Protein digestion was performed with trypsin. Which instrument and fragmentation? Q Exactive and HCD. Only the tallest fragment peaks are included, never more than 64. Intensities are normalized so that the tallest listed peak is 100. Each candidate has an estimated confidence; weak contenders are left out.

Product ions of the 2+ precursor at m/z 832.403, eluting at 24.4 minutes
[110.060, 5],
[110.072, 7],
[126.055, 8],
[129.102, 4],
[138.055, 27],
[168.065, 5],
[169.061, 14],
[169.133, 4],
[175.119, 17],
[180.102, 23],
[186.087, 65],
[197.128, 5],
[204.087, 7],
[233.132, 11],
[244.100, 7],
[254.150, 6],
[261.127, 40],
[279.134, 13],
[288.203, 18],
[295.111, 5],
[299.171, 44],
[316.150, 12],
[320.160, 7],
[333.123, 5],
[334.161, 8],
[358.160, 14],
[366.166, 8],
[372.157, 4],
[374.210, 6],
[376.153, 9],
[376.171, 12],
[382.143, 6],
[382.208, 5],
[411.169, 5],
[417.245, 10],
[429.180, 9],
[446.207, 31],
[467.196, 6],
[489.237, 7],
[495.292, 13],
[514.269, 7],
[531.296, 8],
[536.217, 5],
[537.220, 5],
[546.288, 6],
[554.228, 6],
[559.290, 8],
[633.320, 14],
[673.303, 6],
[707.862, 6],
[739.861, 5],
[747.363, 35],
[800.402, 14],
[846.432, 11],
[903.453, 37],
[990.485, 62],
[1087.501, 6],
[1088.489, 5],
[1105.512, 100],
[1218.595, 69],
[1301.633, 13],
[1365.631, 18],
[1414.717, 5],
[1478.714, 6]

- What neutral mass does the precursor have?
  Taking the proton mass 1.00728 off the m/z and then multiplying by 2 gives 1662.791 Da.

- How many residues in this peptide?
  Length: 15 residues.

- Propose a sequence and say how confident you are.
  GQLM[+15.9949]IDSGVNSEEIR (confidence 99%)

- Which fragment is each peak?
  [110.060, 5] ?,
[110.072, 7] ?,
[126.055, 8] ?,
[129.102, 4] ?,
[138.055, 27] ?,
[168.065, 5] ?,
[169.061, 14] b2-NH3,
[169.133, 4] ?,
[175.119, 17] y1,
[180.102, 23] ?,
[186.087, 65] b2,
[197.128, 5] ?,
[204.087, 7] ?,
[233.132, 11] internal LM[+15.9949]-CO,
[244.100, 7] ?,
[254.150, 6] ?,
[261.127, 40] internal LM[+15.9949],
[279.134, 13] ?,
[288.203, 18] y2,
[295.111, 5] ?,
[299.171, 44] b3,
[316.150, 12] internal IDS,
[320.160, 7] ?,
[333.123, 5] ?,
[334.161, 8] ?,
[358.160, 14] ?,
[366.166, 8] ?,
[372.157, 4] ?,
[374.210, 6] internal LM[+15.9949]I,
[376.153, 9] internal M[+15.9949]ID,
[376.171, 12] ?,
[382.143, 6] ?,
[382.208, 5] b4-CH4SO,
[411.169, 5] ?,
[417.245, 10] y3,
[429.180, 9] b4-NH3,
[446.207, 31] b4,
[467.196, 6] ?,
[489.237, 7] internal LM[+15.9949]ID,
[495.292, 13] b5-CH4SO,
[514.269, 7] ?,
[531.296, 8] a5,
[536.217, 5] ?,
[537.220, 5] ?,
[546.288, 6] y4,
[554.228, 6] ?,
[559.290, 8] b5,
[633.320, 14] y5,
[673.303, 6] ?,
[707.862, 6] y13-CH4SO(2+),
[739.861, 5] y13(2+),
[747.363, 35] y6,
[800.402, 14] prec-CH4SO(2+),
[846.432, 11] y7,
[903.453, 37] y8,
[990.485, 62] y9,
[1087.501, 6] y10-H2O,
[1088.489, 5] y10-NH3,
[1105.512, 100] y10,
[1218.595, 69] y11,
[1301.633, 13] y12-CH4SO,
[1365.631, 18] y12,
[1414.717, 5] y13-CH4SO,
[1478.714, 6] y13